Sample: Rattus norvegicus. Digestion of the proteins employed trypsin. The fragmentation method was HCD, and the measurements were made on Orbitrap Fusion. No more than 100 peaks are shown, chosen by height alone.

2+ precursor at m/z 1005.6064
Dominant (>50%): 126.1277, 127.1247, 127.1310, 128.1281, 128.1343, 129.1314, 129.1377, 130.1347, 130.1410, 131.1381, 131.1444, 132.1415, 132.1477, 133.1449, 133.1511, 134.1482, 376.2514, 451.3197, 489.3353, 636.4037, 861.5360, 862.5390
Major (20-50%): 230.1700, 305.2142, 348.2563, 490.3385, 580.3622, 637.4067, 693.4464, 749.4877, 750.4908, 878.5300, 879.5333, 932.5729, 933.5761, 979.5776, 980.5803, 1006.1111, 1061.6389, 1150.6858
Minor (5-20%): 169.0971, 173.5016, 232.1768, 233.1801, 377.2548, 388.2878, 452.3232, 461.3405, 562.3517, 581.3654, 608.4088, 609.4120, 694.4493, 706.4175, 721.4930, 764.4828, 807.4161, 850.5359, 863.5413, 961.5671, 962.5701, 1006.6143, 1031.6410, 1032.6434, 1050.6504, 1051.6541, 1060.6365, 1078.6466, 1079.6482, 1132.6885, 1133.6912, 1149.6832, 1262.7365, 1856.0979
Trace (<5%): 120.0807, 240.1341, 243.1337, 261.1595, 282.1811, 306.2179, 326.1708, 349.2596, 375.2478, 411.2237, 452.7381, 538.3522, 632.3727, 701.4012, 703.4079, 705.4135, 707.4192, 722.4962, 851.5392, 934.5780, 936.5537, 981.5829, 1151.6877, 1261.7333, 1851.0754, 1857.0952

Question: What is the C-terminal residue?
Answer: Lysine, symbol K.

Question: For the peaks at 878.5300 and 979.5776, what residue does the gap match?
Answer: Difference 101.0476, in line with threonine (T) (residue mass 101.0477).

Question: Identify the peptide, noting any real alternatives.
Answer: [TMTpro]-ALFLETVAPAIEK[TMTpro]
Estimated probability: 99%

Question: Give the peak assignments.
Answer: 376.2514 -> b1; 127.1310 -> reporter; 128.1343 -> reporter; 133.1449 -> reporter; 861.5360 -> y5; 133.1511 -> reporter; 126.1277 -> reporter; 489.3353 -> b2; 129.1377 -> reporter; 129.1314 -> reporter; 128.1281 -> reporter; 127.1247 -> reporter; 131.1444 -> reporter; 131.1381 -> reporter; 130.1410 -> reporter; 636.4037 -> b3; 132.1477 -> reporter; 130.1347 -> reporter; 451.3197 -> y1; 134.1482 -> reporter; 862.5390 -> y5 isotope; 132.1415 -> reporter; 580.3622 -> y2; 878.5300 -> b5; 305.2142 -> whole tag; 749.4877 -> b4; 637.4067 -> b3 isotope; 932.5729 -> y6; 979.5776 -> b6; 879.5333 -> b5 isotope; 980.5803 -> b6 isotope; 933.5761 -> y6 isotope; 348.2563 -> a1; 1150.6858 -> b8 isotope; 693.4464 -> y3; 490.3385 -> b2 isotope; 750.4908 -> b4 isotope; 1149.6832 -> b8; 377.2548 -> b1 isotope; 961.5671 -> b6-H2O; 608.4088 -> a3; 962.5701 -> b6-H2O isotope; 1060.6365 -> b7-H2O; 452.3232 -> y1 isotope; 1079.6482 -> b7 isotope; 461.3405 -> a2; 581.3654 -> y2 isotope; 1078.6466 -> b7; 1133.6912 -> y8 isotope; 694.4493 -> y3 isotope; 169.0971 -> internal AP; 863.5413 -> y5 2nd isotope; 1132.6885 -> y8; 1032.6434 -> y7 isotope; 609.4120 -> a3 isotope; 1031.6410 -> y7; 721.4930 -> a4; 764.4828 -> y4; 850.5359 -> a5; 562.3517 -> y2-H2O; 1051.6541 -> a7 isotope; 1050.6504 -> a7; 282.1811 -> internal PAI; 722.4962 -> a4 isotope; 240.1341 -> internal APA; 261.1595 -> internal LF; 411.2237 -> internal PAIE; 934.5780 -> y6 2nd isotope; 306.2179 -> whole tag isotope; 243.1337 -> internal LE; 1151.6877 -> b8 2nd isotope; 349.2596 -> a1 isotope; 120.0807 -> imm F; 851.5392 -> a5 isotope; 981.5829 -> b6 2nd isotope; 1261.7333 -> y9

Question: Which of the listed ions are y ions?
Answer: y1, y2, y3, y4, y5, y6, y7, y8 and y9.